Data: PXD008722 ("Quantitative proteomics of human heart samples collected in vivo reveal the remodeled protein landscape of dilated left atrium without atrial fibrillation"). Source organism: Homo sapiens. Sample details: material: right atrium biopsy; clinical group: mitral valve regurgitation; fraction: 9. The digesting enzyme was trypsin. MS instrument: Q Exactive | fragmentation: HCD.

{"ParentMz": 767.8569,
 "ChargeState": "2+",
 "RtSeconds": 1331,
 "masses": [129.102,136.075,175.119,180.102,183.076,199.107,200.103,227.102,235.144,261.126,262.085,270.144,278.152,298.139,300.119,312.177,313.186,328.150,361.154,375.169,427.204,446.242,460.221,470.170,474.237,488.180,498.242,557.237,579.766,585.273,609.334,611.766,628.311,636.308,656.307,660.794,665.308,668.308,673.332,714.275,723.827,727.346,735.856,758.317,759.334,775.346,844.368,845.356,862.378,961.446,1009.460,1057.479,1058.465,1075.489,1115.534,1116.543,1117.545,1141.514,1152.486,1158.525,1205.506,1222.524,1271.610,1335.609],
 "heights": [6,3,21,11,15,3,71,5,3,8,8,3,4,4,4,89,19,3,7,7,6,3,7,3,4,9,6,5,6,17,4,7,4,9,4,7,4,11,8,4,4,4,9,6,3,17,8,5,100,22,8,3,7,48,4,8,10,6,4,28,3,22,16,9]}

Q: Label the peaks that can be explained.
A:
m/z 175.119: y1
m/z 312.177: y2
m/z 427.204: y3
m/z 498.242: y4
m/z 585.273: y5
m/z 775.346: y6
m/z 862.378: y7
m/z 961.446: y8
m/z 1075.489: y9
m/z 1222.524: y10
m/z 611.766: y10^2
m/z 1335.609: y11
m/z 668.308: y11^2
m/z 200.103: b2
m/z 313.186: b3
m/z 460.221: b4
m/z 673.332: b6
m/z 758.317: y6-NH3
m/z 844.368: y7-H2O
m/z 845.356: y7-NH3
m/z 1057.479: y9-H2O
m/z 1058.465: y9-NH3
m/z 1158.525: y10-CH4SO
m/z 579.766: y10-CH4SO^2
m/z 1271.610: y11-CH4SO
m/z 636.308: y11-CH4SO^2
m/z 723.827: y12-NH3^2
m/z 183.076: b2-NH3
m/z 557.237: b5-NH3
m/z 609.334: b6-CH4SO
m/z 656.307: b6-NH3
m/z 735.856: precursor-CH4SO^2
m/z 261.126: internal IM[+15.9949]
m/z 262.085: internal M[+15.9949]N
m/z 361.154: internal M[+15.9949]NV
m/z 375.169: internal IM[+15.9949]N
m/z 474.237: internal IM[+15.9949]NV

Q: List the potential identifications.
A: AQIM[+15.9949]NVSW[+3.9949]SADHR
Certainty: 0.90

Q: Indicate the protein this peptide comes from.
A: Lipoamide acyltransferase component of branched-chain alpha-keto acid dehydrogenase complex, mitochondrial (DBT, P11182), residues 441 to 453.

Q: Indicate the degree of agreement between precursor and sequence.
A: Using the theoretical m/z of 767.8570, one obtains an error of -0.1 ppm.

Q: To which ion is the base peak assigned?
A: m/z 862.378, ion y7, the last 7 residues (SWSADHR), charge 1+.